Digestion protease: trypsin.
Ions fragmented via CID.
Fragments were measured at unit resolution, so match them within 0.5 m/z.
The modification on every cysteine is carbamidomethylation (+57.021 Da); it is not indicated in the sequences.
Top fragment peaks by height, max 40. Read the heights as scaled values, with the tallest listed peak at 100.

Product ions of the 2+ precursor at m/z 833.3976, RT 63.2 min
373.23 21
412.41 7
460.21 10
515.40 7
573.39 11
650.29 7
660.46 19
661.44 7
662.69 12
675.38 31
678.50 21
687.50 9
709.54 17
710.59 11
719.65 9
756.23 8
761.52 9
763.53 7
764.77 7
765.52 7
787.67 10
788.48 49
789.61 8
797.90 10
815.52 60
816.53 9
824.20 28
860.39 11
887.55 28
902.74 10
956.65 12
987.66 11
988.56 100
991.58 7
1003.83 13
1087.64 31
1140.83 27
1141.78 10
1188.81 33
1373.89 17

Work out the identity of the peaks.
515.40 is y(5), 675.38 is y(6), 788.48 is y(7), 887.55 is y(8), 988.56 is y(9), 1087.64 is y(10), 1188.81 is y(11), 1373.89 is y(13), 687.50 is y(13)^2, 678.50 is b(6), 991.58 is b(9), 460.21 is b(4)-18, 660.46 is b(6)-18, 761.52 is b(7)-18, 789.61 is y(7)+i

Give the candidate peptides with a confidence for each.
YEGQTVTVLCEGSSK[+8.0142] [confident]

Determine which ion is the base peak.
At m/z 988.56: y(9), corresponding to the last 9 residues (TVLCEGSSK), charge 1+.

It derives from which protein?
tRNA-2-methylthio-N(6)-dimethylallyladenosine synthase (miaB, A6QGJ1), residues 444 to 458.

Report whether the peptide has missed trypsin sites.
Missed cleavages: none.

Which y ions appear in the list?
y5, y6, y7, y8, y9, y10, y11 and y13.